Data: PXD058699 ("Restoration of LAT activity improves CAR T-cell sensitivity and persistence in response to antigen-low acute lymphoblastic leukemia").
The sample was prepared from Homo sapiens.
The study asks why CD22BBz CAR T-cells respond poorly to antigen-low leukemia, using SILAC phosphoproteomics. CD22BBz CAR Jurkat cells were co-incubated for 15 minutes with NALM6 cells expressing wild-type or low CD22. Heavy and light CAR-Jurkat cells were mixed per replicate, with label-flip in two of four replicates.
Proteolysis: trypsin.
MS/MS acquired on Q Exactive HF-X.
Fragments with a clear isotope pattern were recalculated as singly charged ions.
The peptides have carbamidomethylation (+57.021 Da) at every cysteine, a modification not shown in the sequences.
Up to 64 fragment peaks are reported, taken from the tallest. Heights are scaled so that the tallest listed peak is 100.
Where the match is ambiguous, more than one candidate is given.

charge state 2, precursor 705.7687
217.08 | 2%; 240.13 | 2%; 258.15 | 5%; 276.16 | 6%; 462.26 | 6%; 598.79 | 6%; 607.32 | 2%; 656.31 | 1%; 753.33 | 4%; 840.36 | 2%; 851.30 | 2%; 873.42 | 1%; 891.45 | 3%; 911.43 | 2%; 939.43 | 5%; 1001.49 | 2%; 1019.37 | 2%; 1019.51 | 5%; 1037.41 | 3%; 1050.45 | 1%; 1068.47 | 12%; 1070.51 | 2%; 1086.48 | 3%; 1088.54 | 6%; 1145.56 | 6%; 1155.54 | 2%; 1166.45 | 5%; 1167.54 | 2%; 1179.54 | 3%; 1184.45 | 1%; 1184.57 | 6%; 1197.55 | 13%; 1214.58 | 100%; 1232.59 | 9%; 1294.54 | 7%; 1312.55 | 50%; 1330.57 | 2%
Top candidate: S(+79.97)GS(+79.97)QGRTDSVEK
Estimated probability: 98%
Modifications: phosphorylation on S1 and phosphorylation on S3 | Calculated mass: 1409.5225 Da | Precursor mass error: +0.2 ppm | Share of listed intensity explained: 17% | Backbone bonds with an ion: 4 of 11 | Precursor neutral mass: 1409.523 Da | Residues whose order the peaks leave open: S1-S3, G5-D8, S9-V10, E11-K12
Ions assigned:
  258.15 y2-18
  276.16 y2
  462.26 y4
  851.30 b8-98
  891.45 y8
  1001.49 y9-18
  1019.51 y9
  1037.41 b10-98
  1088.54 y10-98
  1145.56 y11-98
  1166.45 b11-98